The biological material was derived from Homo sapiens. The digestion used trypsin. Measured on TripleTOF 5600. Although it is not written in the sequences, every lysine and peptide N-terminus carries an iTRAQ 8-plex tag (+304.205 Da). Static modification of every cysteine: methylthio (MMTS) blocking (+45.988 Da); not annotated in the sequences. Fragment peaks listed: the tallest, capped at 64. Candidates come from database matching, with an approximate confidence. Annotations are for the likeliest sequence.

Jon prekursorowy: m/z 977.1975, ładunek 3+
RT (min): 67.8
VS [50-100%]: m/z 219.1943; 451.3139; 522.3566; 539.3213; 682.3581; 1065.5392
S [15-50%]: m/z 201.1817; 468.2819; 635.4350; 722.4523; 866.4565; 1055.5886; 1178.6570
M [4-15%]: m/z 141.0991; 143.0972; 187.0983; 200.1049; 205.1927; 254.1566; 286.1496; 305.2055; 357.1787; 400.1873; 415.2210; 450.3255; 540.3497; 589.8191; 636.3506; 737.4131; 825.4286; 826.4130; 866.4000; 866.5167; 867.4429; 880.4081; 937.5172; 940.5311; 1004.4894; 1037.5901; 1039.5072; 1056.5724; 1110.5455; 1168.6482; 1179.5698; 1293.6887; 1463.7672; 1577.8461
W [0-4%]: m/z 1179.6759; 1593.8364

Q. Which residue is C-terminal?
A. K, lysine.

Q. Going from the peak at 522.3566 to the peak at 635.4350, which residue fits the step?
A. A gap of 113.0784 fits leucine or isoleucine (L/I), residue mass 113.0841.

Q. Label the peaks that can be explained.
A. {"y1 +K": 451.3139, "y2 +A": 522.3566, "y3 +L": 635.4350, "y6 +SMS": 940.5311, "y7 +D": 1055.5886, "y8 +I": 1168.6482, "b1 +Y": 468.2819, "b2 +A": 539.3213, "b4 +PT": 737.4131, "b5 +E": 866.4565, "b7 +AQ": 1065.5392, "b8 +L": 1178.6570, "internal-AQ": 200.1049, "internal-AVDA": 357.1787}

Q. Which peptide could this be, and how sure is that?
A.
#1 YAPTEAQLNAVDALIDSMSLAK	firm

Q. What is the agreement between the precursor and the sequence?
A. Calculated m/z 977.1982 implies an error of -0.7 ppm.

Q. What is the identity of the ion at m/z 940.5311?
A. Peak at m/z 940.5311, assigned y6: the last 6 residues (SMSLAK), charge 1+.

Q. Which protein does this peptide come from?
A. X-ray repair cross-complementing protein 5 (XRCC5, P13010), residues 444 to 465.